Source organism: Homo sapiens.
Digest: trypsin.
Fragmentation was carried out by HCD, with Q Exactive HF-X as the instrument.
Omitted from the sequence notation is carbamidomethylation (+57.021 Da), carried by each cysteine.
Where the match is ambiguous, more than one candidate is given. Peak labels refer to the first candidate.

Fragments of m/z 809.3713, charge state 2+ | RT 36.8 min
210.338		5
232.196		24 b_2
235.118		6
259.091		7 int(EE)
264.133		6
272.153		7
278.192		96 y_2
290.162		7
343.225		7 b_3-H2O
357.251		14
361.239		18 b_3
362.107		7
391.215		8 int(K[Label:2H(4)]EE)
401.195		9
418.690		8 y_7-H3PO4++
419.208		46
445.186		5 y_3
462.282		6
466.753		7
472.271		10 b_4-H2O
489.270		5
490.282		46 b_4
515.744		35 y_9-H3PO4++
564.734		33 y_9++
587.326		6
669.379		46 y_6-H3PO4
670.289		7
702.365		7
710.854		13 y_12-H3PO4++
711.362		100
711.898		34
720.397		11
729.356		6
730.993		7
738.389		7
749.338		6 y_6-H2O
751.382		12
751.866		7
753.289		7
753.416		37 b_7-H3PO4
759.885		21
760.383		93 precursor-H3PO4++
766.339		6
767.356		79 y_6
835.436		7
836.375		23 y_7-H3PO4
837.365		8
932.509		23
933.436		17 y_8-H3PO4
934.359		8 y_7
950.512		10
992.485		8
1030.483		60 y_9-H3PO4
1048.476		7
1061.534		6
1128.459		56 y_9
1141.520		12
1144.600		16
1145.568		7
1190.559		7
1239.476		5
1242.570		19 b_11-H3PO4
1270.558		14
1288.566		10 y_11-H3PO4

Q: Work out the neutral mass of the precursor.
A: 1616.728 Da, i.e. (m/z − 1.00728) × 2.

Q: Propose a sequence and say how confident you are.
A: VK[Label:2H(4)]EEPPS[Phospho]PPQS[Phospho]PR[Label:13C(6)]
How sure: high

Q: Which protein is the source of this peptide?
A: Heat shock factor protein 1 (HSF1, Q00613), residues 297 to 309.

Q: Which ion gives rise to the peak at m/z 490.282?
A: m/z 490.282 is assigned as b_4, that is, the first 4 residues (VKEE), charge 1+.